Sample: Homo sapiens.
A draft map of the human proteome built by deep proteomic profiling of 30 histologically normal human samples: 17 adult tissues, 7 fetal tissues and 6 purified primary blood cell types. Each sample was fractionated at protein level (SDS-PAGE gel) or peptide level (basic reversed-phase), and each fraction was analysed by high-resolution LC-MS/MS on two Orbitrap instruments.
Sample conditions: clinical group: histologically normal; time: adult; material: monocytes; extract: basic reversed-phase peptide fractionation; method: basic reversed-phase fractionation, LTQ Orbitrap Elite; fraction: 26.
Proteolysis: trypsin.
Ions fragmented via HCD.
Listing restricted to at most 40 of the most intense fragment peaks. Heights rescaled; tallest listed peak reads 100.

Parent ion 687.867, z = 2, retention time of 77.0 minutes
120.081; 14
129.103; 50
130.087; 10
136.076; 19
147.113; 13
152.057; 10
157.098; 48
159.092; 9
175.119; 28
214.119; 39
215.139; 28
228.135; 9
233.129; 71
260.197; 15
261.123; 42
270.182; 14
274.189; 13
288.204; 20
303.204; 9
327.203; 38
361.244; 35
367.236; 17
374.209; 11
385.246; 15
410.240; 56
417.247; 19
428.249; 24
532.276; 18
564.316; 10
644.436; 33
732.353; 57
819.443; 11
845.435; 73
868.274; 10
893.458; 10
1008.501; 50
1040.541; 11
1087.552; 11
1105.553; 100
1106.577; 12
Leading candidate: [Carbamyl]-LLPYLAEDELR
Estimated probability: 0.99
Mods: carbamylation on the N-terminus
Calculated monoisotopic mass: 1373.7191 Da
Bonds covered: 9 of 10
Protein match: Platelet glycoprotein Ib beta chain (GP1BB, P13224)
Residues: 128-138
Organism: Homo sapiens
Order not fixed by the main ion series: A6-E7
Labelled peaks:
120.081; 14 (unknown)
129.103; 50 (a_1)
130.087; 10 (unknown)
136.076; 19 (Y immonium)
147.113; 13 (unknown)
152.057; 10 (unknown)
157.098; 48 (b_1)
159.092; 9 (unknown)
175.119; 28 (y_1)
214.119; 39 (unknown)
215.139; 28 (unknown)
228.135; 9 (unknown)
233.129; 71 (PY-CO internal)
260.197; 15 (unknown)
261.123; 42 (PY internal)
270.182; 14 (b_2)
274.189; 13 (unknown)
288.204; 20 (y_2)
303.204; 9 (unknown)
327.203; 38 (unknown)
361.244; 35 (unknown)
367.236; 17 (b_3)
374.209; 11 (LPY internal)
385.246; 15 (unknown)
410.240; 56 (unknown)
417.247; 19 (y_3)
428.249; 24 (unknown)
532.276; 18 (y_4)
564.316; 10 (unknown)
644.436; 33 (unknown)
732.353; 57 (y_6)
819.443; 11 (unknown)
845.435; 73 (y_7)
868.274; 10 (unknown)
893.458; 10 (unknown)
1008.501; 50 (y_8)
1040.541; 11 (unknown)
1087.552; 11 (unknown)
1105.553; 100 (y_9)
1106.577; 12 (unknown)